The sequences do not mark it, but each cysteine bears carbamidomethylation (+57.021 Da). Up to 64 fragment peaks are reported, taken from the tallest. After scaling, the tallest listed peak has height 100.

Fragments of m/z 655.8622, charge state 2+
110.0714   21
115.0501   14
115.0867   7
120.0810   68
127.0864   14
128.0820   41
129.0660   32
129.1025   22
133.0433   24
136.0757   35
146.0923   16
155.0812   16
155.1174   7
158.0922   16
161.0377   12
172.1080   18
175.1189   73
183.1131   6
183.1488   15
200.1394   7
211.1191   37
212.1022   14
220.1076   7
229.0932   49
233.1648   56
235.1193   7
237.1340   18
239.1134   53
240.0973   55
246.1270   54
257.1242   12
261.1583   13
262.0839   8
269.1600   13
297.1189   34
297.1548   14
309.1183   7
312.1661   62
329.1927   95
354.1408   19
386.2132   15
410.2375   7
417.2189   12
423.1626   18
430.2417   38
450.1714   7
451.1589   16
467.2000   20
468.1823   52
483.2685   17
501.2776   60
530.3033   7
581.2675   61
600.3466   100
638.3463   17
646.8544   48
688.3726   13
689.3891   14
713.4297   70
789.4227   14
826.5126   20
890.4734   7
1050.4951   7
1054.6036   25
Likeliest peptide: QQGGNIIVATPGR
Reliability: 0.99
Next best: none found
Error: -0.3 ppm
Intensity explained: 58%
Precursor neutral mass: 1309.710 Da
Identified fragments:
110.0714   21 <unassigned>
115.0501   14 <GG internal>
115.0867   7 <unassigned>
120.0810   68 <unassigned>
127.0864   14 <PG-CO internal>
128.0820   41 <unassigned>
129.0660   32 <unassigned>
129.1025   22 <unassigned>
133.0433   24 <unassigned>
136.0757   35 <unassigned>
146.0923   16 <unassigned>
155.0812   16 <PG internal>
155.1174   7 <unassigned>
158.0922   16 <y1-NH3>
161.0377   12 <unassigned>
172.1080   18 <unassigned>
175.1189   73 <y1>
183.1131   6 <unassigned>
183.1488   15 <unassigned>
200.1394   7 <unassigned>
211.1191   37 <unassigned>
212.1022   14 <unassigned>
220.1076   7 <unassigned>
229.0932   49 <GGN internal>
233.1648   56 <unassigned>
235.1193   7 <unassigned>
237.1340   18 <unassigned>
239.1134   53 <b2-H2O>
240.0973   55 <b2-NH3>
246.1270   54 <unassigned>
257.1242   12 <b2>
261.1583   13 <unassigned>
262.0839   8 <unassigned>
269.1600   13 <unassigned>
297.1189   34 <b3-NH3>
297.1548   14 <unassigned>
309.1183   7 <unassigned>
312.1661   62 <y3-NH3>
329.1927   95 <y3>
354.1408   19 <b4-NH3>
386.2132   15 <unassigned>
410.2375   7 <unassigned>
417.2189   12 <unassigned>
423.1626   18 <unassigned>
430.2417   38 <y4>
450.1714   7 <unassigned>
451.1589   16 <unassigned>
467.2000   20 <b5-H2O>
468.1823   52 <b5-NH3>
483.2685   17 <y5-H2O>
501.2776   60 <y5>
530.3033   7 <unassigned>
581.2675   61 <b6-NH3>
600.3466   100 <y6>
638.3463   17 <unassigned>
646.8544   48 <p-H2O(2+)>
688.3726   13 <unassigned>
689.3891   14 <unassigned>
713.4297   70 <y7>
789.4227   14 <unassigned>
826.5126   20 <y8>
890.4734   7 <unassigned>
1050.4951   7 <unassigned>
1054.6036   25 <y11>

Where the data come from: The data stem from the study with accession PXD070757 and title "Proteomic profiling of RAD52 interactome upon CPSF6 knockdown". Organism(s): Homo sapiens. The sample: strain: HEK293T; material: cells; genotype: control shRNA; treatment: RAD52-FLAG bait; extract: anti-FLAG immunoprecipitation. Proteolysis: trypsin. Peptides were fragmented with HCD and the spectra were recorded on Q Exactive.